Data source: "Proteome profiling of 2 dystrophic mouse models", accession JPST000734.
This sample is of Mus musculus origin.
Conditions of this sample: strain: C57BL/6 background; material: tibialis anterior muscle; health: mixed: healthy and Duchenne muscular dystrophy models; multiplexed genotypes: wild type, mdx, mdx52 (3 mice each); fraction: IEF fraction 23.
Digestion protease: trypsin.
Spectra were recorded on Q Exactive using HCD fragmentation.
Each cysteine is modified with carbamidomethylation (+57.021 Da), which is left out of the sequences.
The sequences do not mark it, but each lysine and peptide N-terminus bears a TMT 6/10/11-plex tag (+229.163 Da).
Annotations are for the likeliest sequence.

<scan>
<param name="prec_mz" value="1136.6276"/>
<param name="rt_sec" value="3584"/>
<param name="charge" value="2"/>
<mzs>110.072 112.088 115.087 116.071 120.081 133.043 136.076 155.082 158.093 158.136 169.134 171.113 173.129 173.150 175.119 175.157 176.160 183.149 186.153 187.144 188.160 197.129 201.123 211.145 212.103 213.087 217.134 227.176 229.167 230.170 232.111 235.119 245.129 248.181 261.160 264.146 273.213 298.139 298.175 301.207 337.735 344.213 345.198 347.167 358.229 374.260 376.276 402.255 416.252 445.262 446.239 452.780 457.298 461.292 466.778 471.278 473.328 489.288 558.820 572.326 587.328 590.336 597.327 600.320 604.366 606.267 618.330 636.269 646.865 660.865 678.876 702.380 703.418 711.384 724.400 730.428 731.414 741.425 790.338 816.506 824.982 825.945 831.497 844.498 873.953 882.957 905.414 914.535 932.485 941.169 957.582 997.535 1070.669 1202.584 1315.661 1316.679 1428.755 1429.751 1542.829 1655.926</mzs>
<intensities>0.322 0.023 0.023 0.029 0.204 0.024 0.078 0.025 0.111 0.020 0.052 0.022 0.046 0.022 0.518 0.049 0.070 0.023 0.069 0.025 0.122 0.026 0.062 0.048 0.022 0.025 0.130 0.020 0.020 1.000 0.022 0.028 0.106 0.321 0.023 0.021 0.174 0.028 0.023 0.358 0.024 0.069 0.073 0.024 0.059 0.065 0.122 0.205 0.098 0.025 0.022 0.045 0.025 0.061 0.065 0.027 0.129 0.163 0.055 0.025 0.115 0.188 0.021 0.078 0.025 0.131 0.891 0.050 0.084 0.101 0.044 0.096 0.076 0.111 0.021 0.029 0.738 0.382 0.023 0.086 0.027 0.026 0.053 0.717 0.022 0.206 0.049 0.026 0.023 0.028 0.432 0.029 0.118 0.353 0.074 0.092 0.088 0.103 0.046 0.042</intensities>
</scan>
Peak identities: 175.119: y1 +R, 347.167: y3 +GD, 446.239: y4 +V, 606.267: y5 +C, 905.414: y8 +GLE, 1202.584: y11 +PVT, 1315.661: y12 +L, 1428.755: y13 +L, 301.207: b1 +A, 402.255: b2 +T, 489.288: b3 +S, 618.330: b4 +E, 731.414: b5 +L, 844.498: b6 +I, 957.582: b7 +L, 1070.669: b8 +L, 158.093: y1-17, 471.278: b3-18, 600.320: b4-18, 273.213: a1, 374.260: a2, 461.292: a3, 590.336: a4, 703.418: a5, 816.506: a6, 169.134: PV-28 internal, 171.113: GL internal, 173.129: VT-28 internal, 183.149: LP-28 internal, 197.129: PV internal, 201.123: VT internal, 211.145: LP internal, 227.176: LI internal, 298.175: PVT internal, 597.327: PVTGLE internal, 112.088: R-17 immonium, 133.043: C(cam) immonium, 230.170: whole tag, 1429.751: y13 isotope
Best match: ATSELILLPVTGLECVGDR - high
PTMs: only the fixed ones
Formula: C96[13C]4H171N24[15N]O32S
Calculated mass: 2271.2347 Da
Precursor error: +2.6 ppm
Bonds covered: 13 of 18
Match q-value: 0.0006
Source protein: tRNA (34-2'-O)-methyltransferase regulator WDR6 (Wdr6, Q99ME2)
Protein positions: 12-30
Taxon: Mus musculus
Residues the ladder does not order: P9-T11, G12-E14, G17-D18